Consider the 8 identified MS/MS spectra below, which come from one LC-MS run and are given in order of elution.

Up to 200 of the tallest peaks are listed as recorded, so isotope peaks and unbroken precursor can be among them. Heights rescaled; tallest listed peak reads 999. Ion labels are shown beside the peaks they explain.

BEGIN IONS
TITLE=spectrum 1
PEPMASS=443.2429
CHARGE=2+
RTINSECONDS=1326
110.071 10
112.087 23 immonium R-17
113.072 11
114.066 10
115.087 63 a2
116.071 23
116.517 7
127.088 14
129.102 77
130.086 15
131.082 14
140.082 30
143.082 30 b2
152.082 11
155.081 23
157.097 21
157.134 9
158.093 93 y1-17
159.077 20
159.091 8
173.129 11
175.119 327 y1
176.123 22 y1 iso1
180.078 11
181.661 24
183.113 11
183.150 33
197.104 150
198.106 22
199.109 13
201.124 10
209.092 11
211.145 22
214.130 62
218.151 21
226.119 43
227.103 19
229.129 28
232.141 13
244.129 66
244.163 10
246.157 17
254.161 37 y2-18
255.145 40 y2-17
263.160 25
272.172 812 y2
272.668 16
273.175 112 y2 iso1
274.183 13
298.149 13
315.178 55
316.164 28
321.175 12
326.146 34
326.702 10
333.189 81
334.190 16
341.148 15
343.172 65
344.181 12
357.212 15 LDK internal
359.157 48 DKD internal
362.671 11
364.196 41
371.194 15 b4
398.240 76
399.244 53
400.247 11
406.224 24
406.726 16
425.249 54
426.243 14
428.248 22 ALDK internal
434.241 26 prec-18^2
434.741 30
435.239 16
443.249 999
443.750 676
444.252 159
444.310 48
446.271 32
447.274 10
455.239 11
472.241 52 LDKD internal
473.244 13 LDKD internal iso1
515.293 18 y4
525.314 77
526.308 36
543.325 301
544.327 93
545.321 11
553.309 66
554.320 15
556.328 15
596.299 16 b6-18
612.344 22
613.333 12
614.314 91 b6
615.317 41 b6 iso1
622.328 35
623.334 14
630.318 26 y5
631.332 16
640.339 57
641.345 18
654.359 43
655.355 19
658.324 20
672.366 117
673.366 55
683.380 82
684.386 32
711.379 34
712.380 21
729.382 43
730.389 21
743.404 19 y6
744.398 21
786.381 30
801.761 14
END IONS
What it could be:
- AALDKDPR, very high
Monoisotopic mass: 884.4716 Da; Mass error: -0.4 ppm; Explained intensity: 29%
Apparently also in the isolation window: GREPISAR/2 at m/z 443.25, with b2 = 214.130 | y2 = 246.157 | y3 = 333.189 | b3 = 343.172 | y4 = 446.271 | y5 = 543.325 | b5 = 553.309 | b6 = 640.339 | y6 = 672.366 | b7 = 711.379

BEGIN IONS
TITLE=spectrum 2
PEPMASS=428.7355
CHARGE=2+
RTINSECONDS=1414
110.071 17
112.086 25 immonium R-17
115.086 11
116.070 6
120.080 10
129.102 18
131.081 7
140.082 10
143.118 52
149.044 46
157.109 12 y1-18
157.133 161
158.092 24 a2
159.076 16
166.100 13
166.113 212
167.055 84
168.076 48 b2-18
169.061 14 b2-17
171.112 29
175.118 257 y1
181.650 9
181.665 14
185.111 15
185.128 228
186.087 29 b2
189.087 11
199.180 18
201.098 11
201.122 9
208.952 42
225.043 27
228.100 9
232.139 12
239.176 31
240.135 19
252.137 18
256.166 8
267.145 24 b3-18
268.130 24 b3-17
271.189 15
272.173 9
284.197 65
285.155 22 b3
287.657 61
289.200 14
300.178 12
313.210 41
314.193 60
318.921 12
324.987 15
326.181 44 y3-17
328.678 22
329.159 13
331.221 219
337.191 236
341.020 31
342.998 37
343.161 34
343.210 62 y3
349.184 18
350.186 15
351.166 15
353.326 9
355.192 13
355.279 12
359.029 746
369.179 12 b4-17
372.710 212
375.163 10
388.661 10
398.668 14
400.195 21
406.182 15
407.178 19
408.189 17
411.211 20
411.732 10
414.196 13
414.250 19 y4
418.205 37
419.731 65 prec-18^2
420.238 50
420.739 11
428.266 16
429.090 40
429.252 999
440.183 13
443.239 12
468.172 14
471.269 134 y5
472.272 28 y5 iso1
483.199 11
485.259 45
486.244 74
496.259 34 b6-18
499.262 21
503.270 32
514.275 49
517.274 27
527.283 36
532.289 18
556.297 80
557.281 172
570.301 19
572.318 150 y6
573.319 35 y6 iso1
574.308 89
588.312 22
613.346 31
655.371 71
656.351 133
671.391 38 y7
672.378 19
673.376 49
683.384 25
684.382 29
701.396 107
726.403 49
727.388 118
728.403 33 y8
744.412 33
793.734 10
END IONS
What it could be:
- QGVTGAPAR, very high
Monoisotopic mass: 855.4563 Da; Mass error: +0.2 ppm; Explained intensity: 16%
Apparently also in the isolation window: LAVAGDRR/2 at m/z 429.25, with b2 = 185.128 | b3 = 284.197 | y2 = 331.221 | y4 = 503.270 | b6 = 527.283 | y5 = 574.308 | y6 = 673.376 | b7 = 683.384 | y7 = 744.412

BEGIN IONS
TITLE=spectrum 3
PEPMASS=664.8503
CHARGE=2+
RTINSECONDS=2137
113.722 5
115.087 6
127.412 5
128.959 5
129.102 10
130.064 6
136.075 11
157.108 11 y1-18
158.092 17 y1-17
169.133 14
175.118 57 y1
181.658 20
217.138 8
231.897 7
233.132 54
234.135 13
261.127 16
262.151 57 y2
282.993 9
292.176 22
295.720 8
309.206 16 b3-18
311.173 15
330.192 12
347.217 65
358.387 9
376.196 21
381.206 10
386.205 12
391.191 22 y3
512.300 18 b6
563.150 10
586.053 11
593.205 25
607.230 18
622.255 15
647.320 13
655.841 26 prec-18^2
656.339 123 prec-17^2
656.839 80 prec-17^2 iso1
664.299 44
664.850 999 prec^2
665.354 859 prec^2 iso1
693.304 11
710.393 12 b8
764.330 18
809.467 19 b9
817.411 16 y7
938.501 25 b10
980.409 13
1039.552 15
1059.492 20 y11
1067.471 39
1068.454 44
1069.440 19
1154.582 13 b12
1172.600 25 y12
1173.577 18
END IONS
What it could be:
- RLGGGAPTVEESR, very high
Monoisotopic mass: 1327.6844 Da; Mass error: +1.2 ppm; Explained intensity: 78%

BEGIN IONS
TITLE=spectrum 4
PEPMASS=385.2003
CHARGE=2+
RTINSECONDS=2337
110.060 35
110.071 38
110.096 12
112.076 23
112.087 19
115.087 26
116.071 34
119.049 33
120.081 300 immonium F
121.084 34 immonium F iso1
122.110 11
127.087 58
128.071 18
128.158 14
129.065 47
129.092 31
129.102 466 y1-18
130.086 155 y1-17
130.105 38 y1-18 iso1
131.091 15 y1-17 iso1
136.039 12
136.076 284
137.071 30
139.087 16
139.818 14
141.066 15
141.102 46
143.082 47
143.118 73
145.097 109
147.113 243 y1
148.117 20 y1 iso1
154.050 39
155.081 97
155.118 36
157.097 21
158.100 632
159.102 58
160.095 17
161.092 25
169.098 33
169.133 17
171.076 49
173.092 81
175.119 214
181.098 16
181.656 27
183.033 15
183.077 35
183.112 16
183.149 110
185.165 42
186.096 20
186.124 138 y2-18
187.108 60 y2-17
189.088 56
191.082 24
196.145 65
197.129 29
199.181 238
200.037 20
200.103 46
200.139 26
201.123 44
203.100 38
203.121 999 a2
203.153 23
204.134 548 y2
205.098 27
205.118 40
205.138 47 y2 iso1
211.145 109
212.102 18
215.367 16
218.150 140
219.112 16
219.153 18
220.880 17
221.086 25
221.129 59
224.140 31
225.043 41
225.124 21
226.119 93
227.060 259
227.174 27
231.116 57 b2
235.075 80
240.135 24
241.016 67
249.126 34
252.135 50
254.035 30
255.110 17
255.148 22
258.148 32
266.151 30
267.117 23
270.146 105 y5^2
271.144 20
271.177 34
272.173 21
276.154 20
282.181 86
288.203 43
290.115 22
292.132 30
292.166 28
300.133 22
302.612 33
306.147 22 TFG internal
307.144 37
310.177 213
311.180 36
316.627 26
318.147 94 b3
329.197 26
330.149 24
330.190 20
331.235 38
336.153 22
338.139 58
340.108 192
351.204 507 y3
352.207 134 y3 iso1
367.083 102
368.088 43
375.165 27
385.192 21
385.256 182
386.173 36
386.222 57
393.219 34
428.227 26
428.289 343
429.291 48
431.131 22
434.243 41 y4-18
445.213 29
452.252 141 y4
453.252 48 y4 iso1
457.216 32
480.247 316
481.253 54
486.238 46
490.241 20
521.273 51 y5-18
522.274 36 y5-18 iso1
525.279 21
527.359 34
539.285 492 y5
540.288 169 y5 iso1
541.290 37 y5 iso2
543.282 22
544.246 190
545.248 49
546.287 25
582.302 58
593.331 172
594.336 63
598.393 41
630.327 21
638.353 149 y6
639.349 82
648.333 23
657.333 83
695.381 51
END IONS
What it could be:
- MVSTFGK, very high
Monoisotopic mass: 768.3840 Da; Mass error: +2.6 ppm; Explained intensity: 39%
Apparently also in the isolation window: ATAVPLAK/2 at m/z 385.74, with b2 = 173.092 | y2 = 218.150 | y3 = 331.235 | y4 = 428.289 | y5 = 527.359 | y6 = 598.393

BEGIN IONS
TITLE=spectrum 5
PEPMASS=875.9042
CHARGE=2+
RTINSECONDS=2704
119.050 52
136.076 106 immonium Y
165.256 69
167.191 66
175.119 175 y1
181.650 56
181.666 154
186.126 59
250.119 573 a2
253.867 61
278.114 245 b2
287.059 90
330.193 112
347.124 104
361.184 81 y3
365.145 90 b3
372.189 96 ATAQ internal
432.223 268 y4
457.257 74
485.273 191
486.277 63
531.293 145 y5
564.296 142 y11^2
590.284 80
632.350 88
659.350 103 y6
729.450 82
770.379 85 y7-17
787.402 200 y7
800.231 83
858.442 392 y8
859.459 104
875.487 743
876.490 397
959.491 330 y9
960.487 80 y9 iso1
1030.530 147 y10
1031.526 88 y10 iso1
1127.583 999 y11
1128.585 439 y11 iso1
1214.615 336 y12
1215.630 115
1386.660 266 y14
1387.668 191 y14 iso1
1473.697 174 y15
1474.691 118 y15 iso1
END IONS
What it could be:
- NYSGDSPATAQQVAADR, very high
Monoisotopic mass: 1749.7918 Da; Mass error: +1.2 ppm; Explained intensity: 67%

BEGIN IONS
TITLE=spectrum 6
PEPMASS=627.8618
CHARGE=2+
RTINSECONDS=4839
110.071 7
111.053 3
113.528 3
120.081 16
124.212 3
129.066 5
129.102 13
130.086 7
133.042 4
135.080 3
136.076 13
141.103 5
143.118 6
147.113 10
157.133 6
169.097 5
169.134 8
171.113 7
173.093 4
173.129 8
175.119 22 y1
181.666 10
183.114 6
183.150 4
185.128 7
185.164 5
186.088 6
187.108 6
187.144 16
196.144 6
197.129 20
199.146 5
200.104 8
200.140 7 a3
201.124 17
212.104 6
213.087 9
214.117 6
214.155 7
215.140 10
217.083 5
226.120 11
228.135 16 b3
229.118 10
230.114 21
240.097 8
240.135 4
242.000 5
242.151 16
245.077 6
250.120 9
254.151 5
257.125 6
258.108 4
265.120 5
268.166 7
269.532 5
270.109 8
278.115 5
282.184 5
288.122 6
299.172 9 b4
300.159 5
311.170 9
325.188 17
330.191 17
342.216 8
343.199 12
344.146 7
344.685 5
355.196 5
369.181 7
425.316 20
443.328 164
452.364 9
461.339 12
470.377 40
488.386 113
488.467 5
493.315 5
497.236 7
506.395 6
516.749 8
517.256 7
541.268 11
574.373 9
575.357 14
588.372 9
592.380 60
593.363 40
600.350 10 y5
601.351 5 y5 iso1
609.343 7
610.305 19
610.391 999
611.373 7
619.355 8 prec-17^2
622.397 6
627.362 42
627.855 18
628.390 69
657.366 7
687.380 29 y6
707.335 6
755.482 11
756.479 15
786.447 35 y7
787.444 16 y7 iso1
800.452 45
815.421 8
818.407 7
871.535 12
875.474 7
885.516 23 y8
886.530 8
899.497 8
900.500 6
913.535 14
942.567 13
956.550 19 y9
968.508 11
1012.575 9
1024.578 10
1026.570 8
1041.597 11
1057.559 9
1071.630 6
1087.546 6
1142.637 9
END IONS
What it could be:
- GGIAAVVSSPLQR, high
Monoisotopic mass: 1253.7092 Da; Mass error: -0.1 ppm; Explained intensity: 7%

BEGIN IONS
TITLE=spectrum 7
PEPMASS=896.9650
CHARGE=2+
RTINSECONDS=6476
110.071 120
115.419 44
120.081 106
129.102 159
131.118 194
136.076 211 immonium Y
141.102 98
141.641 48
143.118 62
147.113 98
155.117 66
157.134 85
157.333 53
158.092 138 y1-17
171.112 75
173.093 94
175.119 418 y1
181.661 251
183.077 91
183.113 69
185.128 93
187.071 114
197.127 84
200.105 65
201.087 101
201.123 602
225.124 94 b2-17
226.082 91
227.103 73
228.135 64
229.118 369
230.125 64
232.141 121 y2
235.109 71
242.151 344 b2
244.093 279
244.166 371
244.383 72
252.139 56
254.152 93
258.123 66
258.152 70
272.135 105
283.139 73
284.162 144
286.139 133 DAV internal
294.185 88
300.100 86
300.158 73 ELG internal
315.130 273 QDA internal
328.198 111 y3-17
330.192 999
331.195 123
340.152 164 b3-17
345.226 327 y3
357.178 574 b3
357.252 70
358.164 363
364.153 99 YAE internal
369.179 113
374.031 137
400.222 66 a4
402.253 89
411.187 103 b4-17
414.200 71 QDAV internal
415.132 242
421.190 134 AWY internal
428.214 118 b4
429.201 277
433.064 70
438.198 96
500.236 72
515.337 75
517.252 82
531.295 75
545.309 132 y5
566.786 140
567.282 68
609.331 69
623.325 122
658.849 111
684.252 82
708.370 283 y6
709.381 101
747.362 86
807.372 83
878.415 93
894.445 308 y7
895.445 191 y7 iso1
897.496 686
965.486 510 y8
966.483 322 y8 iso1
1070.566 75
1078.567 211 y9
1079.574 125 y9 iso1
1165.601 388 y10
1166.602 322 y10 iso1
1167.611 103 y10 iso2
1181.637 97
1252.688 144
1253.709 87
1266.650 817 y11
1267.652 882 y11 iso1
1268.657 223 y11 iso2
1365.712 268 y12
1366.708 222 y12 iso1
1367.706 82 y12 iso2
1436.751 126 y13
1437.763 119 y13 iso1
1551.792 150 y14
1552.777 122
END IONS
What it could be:
- IQDAVTSLAWYAELGR, very high
Monoisotopic mass: 1791.9155 Da; Mass error: -0.1 ppm; Explained intensity: 48%

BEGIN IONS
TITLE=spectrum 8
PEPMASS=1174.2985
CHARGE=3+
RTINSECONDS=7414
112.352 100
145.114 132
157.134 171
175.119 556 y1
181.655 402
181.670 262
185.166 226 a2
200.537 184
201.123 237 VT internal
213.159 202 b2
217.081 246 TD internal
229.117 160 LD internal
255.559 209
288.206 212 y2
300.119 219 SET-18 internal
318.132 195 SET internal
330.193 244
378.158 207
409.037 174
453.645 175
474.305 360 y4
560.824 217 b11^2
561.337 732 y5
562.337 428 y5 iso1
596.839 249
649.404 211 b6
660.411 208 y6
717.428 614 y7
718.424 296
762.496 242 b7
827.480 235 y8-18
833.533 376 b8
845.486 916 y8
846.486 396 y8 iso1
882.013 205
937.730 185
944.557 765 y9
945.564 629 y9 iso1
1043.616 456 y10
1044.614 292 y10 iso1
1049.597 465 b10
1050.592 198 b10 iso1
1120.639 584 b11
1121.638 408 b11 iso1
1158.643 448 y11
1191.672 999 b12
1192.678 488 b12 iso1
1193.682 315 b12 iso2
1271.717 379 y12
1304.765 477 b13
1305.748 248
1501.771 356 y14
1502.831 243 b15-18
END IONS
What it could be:
- IVVVTHLATDAALSETVDALDDLDVVQGVSSVIR, very high
Monoisotopic mass: 3519.8672 Da; Mass error: +1.8 ppm; Explained intensity: 81%

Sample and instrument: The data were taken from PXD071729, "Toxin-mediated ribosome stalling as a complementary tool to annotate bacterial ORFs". The sample was obtained from Mycobacterium tuberculosis H37Rv. Digestion was done with trypsin. The mass spectrometer used for acquisition was Orbitrap Eclipse.